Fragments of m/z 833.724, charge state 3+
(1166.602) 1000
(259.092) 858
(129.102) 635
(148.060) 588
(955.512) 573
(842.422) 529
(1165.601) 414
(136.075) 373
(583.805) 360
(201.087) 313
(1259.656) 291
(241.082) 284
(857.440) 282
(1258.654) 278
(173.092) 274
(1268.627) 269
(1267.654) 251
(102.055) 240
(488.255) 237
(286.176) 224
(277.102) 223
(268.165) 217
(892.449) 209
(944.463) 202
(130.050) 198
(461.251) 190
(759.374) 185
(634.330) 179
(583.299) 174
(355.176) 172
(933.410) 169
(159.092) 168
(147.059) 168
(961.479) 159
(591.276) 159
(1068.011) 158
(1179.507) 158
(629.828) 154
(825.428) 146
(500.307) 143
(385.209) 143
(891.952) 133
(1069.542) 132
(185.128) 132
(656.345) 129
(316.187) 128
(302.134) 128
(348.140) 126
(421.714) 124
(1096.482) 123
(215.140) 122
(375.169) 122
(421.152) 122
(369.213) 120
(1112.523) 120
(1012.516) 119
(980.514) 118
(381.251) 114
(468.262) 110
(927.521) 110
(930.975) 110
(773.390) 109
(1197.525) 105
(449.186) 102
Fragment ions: 148.060 (y1 +E) | 277.102 (y2 +E) | 348.140 (y3 +A) | 449.186 (y4 +T) | 375.169 (b3 +MKD) | 488.255 (b4 +L) | 656.345 (b6 +PA) | 842.422 (b7 +W) | 421.714 (b7 2+) | 955.512 (b8 +L) | 773.390 (b13 2+) | 857.440 (b15 2+ +PA) | 944.463 (b16 2+ +C[+71.0371]) | 130.050 (y1-H2O) | 259.092 (y2-H2O) | 1068.011 (b18-NH3 2+) | 302.134 (int. TAE) | 355.176 (int. PAW) | 468.262 (int. LPAW) | 591.276 (int. PSKDY) | 102.055 (imm. E) | 136.075 (imm. Y) | 159.092 (imm. W)
Best hit: MKDLPAWLPSKDYPAC[+71.0371]YTAEE, probability 0.70

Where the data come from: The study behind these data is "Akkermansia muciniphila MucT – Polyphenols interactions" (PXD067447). The sample was sourced from Akkermansia muciniphila ATCC BAA-835. Conditions of this sample: strain: MucT (ATCC BAA-835); material: cells; medium: basal medium; treatment: vehicle control; time: 12 h. The digest was prepared with trypsin. Instrument: Orbitrap Exploris 480, HCD.